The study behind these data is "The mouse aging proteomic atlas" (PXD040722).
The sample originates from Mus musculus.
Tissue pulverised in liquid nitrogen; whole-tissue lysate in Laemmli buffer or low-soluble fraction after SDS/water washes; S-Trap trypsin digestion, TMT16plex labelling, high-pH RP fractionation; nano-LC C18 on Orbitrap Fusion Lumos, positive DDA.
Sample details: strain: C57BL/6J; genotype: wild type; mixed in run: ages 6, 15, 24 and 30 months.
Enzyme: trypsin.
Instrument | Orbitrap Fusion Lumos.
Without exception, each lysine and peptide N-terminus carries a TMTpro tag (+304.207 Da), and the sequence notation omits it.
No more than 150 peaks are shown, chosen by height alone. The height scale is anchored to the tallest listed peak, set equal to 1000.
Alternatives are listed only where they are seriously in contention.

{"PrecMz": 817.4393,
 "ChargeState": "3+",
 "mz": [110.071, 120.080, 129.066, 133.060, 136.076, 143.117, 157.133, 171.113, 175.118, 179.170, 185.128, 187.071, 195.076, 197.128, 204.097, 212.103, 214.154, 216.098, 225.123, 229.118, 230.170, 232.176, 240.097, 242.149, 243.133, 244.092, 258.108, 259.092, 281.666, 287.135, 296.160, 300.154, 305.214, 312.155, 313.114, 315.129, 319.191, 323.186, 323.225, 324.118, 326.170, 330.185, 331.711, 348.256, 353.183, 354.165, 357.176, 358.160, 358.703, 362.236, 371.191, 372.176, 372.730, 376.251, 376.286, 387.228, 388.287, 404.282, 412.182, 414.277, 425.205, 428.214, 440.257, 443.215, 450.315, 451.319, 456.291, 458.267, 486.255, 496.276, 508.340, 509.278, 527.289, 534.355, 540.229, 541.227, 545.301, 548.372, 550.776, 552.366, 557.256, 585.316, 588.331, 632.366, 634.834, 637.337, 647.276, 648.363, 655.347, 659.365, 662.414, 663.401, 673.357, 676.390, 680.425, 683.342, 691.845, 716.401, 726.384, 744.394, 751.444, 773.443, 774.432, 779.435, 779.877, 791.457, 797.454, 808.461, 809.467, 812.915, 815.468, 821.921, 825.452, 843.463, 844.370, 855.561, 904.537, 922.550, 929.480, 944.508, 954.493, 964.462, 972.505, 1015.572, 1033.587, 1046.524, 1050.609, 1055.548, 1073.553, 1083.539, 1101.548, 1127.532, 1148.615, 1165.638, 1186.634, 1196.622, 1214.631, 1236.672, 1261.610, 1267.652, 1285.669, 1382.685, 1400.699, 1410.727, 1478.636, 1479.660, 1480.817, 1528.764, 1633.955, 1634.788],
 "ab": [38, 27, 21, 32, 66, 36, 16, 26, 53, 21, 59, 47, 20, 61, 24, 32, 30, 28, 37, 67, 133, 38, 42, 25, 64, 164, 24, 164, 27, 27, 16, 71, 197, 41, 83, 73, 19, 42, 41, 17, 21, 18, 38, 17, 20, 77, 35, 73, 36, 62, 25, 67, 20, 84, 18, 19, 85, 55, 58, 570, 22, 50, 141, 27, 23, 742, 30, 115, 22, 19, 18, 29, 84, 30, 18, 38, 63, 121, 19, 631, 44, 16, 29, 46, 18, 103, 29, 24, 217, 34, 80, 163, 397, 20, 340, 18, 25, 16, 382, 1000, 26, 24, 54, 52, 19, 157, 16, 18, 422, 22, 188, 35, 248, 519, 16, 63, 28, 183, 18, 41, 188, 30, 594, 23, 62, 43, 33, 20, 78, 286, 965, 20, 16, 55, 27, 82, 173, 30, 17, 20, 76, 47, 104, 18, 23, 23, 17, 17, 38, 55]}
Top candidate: H[Oxidation]SQAVEELADQLEQTK
Match confidence: highly likely
PTMs: oxidation on H1; Calculated mass: 2449.2946 Da; Error: +0.6 ppm; Intensity explained: 76%; Bond coverage: 15 of 15; Order not shown by the fragments: none
Peak annotations: y1 451.319; y2 552.366; y3 680.425; y4 809.467; y5 922.550; y6 1050.609; y7 1165.638; y8 1236.672; b1 458.267; b2 545.301; b3 673.357; b4 744.394; b5 843.463; b6 972.505; b7 1101.548; b8 1214.631; b9 1285.669; b10 1400.699; b11 1528.764; y2-H2O 534.355; y3-H2O 662.414; y3-NH3 663.401; y3-H2O^2 331.711; y4-H2O 791.457; y5-H2O 904.537; y6-NH3 1033.587; y7-NH3 1148.615; y14-H2O^2 944.508; b2-H2O 527.289; b3-H2O 655.347; b4-H2O 726.384; b5-H2O 825.452; b6-H2O 954.493; b7-H2O 1083.539; b8-H2O 1196.622; b9-H2O 1267.652; b10-H2O 1382.685; b10-H2O^2 691.845; b12-NH3^2 812.915; a4 716.401; a5 815.468; a7 1073.553; a8 1186.634; internal AV-CO 143.117; internal LA-CO 157.133; internal AV 171.113; internal LA 185.128; internal AD 187.071; internal QL-CO 214.154; internal SQ 216.098; internal EL-H2O 225.123; internal VE 229.118; internal EQ-H2O 240.097; internal QL 242.149; internal EL 243.133; internal DQ 244.092; internal EQ 258.108; internal EE 259.092; internal SQA 287.135; internal AVE 300.154; internal ADQ 315.129; internal QLE-H2O 353.183; internal EEL-H2O 354.165; internal DQL 357.176; internal VEE 358.160; internal QLE 371.191; internal EEL 372.176; internal QAVE 428.214; internal EELA 443.215; immonium H 110.071; whole tag 305.214